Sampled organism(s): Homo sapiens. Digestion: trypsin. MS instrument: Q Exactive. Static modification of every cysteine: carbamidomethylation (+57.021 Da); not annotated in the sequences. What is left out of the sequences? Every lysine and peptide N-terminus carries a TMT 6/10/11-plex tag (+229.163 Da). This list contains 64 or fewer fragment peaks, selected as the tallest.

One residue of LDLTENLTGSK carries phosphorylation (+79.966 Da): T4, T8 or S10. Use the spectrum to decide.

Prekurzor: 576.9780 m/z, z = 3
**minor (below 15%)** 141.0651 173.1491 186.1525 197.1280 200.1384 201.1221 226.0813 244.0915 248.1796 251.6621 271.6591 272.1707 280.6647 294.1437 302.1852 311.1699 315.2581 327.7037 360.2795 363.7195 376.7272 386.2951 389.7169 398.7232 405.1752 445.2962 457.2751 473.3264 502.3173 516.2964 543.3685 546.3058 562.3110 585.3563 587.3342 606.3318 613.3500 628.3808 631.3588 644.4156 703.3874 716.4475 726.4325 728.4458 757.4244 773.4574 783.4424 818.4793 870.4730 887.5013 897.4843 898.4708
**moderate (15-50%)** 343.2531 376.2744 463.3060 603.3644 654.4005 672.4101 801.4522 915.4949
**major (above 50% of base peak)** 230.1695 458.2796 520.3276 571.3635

When tested against y2 at 463.3060 and y3 at 520.3276, the placement at T8 holds and the placement at S10 does not. When tested against b4 at 672.4101, b5 at 801.4522 and b6 at 915.4949, the placement at T8 holds and the placement at T4 does not. Position of the modification: T8. Written out: LDLTENLT[Phospho]GSK.

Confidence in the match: firm, 99%
Ions assigned: 458.2796 = b2; 230.1695 = whole tag; 520.3276 = y3; 571.3635 = b3; 603.3644 = y4-98; 801.4522 = b5; 376.2744 = y1; 672.4101 = b4; 463.3060 = y2; 654.4005 = b4-18; 915.4949 = b6; 343.2531 = b1; 773.4574 = a5; 543.3685 = a3; 315.2581 = a1; 783.4424 = b5-18; 644.4156 = a4; 226.0813 = internal EN-18; 887.5013 = a6; 716.4475 = y5-98; 502.3173 = y3-18; 302.1852 = y4-98(2+); 251.6621 = y3-18(2+); 587.3342 = y9-98(2+); 244.0915 = internal EN; 897.4843 = b6-18; 898.4708 = b6-17; 445.2962 = y2-18